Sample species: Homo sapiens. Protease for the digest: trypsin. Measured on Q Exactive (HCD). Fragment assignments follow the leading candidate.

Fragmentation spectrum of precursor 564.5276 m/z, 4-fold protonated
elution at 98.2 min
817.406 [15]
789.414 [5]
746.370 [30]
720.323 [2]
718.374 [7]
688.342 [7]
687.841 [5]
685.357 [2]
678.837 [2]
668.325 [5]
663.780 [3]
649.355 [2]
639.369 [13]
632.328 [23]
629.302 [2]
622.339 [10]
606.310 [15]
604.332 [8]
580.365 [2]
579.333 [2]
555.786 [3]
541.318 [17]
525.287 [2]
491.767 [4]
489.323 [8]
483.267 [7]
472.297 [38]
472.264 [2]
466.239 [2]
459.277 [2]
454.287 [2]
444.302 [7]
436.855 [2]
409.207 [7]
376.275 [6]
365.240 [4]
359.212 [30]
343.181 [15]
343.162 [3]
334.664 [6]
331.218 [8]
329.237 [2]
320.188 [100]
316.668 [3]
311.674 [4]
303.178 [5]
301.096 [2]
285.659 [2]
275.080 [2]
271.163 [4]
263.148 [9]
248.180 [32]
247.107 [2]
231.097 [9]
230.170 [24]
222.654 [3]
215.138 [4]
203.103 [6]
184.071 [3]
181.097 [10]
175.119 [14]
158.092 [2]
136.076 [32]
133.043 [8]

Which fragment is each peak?
175.12 y1, 303.18 y2, 459.28 y3, 606.31 y4, 359.21 b1, 472.30 b2, 632.33 b3, 746.37 b4, 817.41 b5, 158.09 y1-NH3, 639.37 y5-CH4SO, 629.30 y10-H2O^2, 454.29 b2-H2O, 331.22 a1, 444.30 a2, 604.33 a3, 718.37 a4, 789.41 a5, 343.16 internal-LND, 133.04 imm. C(cam), 136.08 imm. Y, 230.17 cleaved tag

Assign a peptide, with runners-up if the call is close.
[TMT6plex]-EIC[Carbamidomethyl]NAYTELNDPM[Oxidation]RQR (prob. 0.90)

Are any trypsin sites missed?
Yes, 1: after R14.

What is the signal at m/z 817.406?
Identity of m/z 817.406: b5 - the first 5 residues (EICNA), charge 1+.

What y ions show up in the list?
y1, y2, y3 and y4.

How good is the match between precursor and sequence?
Against the calculated m/z of 564.5241, the error is +6.2 ppm.